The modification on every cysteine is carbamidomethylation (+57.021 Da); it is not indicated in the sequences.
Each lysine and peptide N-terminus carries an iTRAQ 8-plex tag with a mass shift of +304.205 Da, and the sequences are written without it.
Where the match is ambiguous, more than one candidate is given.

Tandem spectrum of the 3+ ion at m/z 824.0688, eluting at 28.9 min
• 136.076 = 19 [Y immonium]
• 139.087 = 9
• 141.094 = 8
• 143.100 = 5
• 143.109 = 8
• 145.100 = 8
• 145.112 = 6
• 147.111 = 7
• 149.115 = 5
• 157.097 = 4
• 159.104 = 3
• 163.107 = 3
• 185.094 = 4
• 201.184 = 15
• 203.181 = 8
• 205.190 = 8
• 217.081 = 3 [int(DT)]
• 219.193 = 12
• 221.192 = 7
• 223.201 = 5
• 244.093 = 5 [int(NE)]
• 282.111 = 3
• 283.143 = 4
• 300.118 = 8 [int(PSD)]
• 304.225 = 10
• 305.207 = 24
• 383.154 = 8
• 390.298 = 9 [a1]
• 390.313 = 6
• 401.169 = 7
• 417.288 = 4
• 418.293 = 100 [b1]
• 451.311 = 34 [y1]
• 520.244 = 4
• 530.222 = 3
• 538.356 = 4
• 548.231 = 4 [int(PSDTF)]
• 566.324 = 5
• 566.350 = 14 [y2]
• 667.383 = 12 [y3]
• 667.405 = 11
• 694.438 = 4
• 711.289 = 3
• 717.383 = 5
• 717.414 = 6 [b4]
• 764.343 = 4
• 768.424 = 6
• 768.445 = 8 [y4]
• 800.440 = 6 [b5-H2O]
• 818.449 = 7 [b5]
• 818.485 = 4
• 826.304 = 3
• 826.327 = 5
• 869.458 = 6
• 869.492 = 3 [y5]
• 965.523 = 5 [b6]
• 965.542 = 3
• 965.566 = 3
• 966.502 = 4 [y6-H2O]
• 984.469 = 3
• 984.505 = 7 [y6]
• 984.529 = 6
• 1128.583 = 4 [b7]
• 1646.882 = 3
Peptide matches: {"IPSDTFYDNEDTTTDK": 0.99}
Mods: only the fixed ones | Elemental formula: C93[13C]14H164N24[15N]2O40 | Calculated mass: 2469.2009 Da | Mass error: -6.6 ppm | Bonds covered: 11 of 15 | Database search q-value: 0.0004 | Source protein: Dystroglycan 1 (DAG1, A0ABI7ZVM0) | Residues: 515-530 | Protein's organism: Felis catus | Precursor neutral mass: 2469.185 Da

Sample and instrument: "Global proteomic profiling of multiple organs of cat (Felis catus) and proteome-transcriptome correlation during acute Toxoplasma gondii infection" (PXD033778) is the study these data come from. The analysed material came from Felis catus. Sample conditions: time: 7 days post-infection. Digestion enzyme: trypsin. Instrument used: TripleTOF 5600.